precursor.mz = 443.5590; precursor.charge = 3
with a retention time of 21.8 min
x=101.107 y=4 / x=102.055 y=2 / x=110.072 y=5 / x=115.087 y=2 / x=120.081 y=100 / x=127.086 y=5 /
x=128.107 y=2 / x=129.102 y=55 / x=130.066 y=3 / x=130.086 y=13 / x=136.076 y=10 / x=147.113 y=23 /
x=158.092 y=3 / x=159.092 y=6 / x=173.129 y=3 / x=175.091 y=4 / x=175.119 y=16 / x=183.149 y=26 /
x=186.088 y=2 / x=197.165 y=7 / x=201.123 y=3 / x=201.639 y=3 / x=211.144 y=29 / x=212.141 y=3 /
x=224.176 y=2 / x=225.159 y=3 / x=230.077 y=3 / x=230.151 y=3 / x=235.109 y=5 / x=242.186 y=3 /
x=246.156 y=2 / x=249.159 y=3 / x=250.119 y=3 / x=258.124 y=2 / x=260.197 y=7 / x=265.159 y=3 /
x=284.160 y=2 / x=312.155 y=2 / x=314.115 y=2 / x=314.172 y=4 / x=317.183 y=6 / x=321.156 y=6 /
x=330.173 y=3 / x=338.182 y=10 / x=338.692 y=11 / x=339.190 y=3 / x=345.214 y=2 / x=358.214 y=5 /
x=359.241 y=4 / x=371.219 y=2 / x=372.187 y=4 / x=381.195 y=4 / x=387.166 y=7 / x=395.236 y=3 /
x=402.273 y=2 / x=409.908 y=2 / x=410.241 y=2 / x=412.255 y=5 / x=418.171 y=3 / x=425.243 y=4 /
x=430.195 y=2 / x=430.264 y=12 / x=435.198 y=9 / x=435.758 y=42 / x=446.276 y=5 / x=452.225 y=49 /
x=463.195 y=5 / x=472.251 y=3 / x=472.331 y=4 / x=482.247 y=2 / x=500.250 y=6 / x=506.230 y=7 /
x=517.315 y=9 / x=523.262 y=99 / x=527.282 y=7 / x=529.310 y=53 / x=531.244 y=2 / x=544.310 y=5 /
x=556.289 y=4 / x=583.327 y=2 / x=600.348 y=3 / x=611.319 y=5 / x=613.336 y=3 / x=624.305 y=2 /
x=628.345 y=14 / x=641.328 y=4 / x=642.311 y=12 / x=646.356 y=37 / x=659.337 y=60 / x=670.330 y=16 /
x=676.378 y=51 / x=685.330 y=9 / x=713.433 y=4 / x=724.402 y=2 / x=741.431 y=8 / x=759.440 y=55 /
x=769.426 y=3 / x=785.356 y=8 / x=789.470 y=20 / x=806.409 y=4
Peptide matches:
- KTSLNDFANYR - very high
Theoretical neutral mass: 1327.6521 Da
Error: +2.3 ppm
Matched intensity: 43%
Backbone bonds with an ion: 9 of 10
From protein: DNA topoisomerase (ATP-hydrolyzing) (Amuc_1286, B2URM6)
Measured neutral mass: 1327.655 Da
Order taken from the database: K1-T2
Fragment annotation:
mz,ion
101.107,a1
120.081,imm(F)
136.076,imm(Y)
158.092,y1-17
159.092,b3^2
173.129,internal SL-28
175.119,y1
186.088,internal AN
201.123,internal SL
212.141,b2-18
230.077,internal ND
230.151,b2
317.183,b3
321.156,y2-17
330.173,b6^2
338.182,y2
402.273,a4
412.255,b4-18
430.195,internal SLND
430.264,b4
435.198,y3-17
452.225,y3
506.230,y4-17
523.262,y4
527.282,b5-17
544.310,b5
641.328,b6-18
642.311,b6-17
659.337,b6
670.330,y5
785.356,y6
806.409,b7
Probable co-eluting peptide: KLEAWLK/2 at m/z 444.27, with y1 147.113, b2 242.186, y2 260.197, y3 446.276, y4 517.315, b5 628.345, y5 646.356, b6 741.431, y6 759.440

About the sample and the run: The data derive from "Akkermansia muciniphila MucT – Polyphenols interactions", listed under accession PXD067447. This one is from Akkermansia muciniphila ATCC BAA-835. Conditions of this sample: strain: MucT (ATCC BAA-835); material: cells; medium: basal medium; treatment: vehicle control; time: 21 h. The sample was digested using trypsin. Acquired on Orbitrap Exploris 480 with HCD.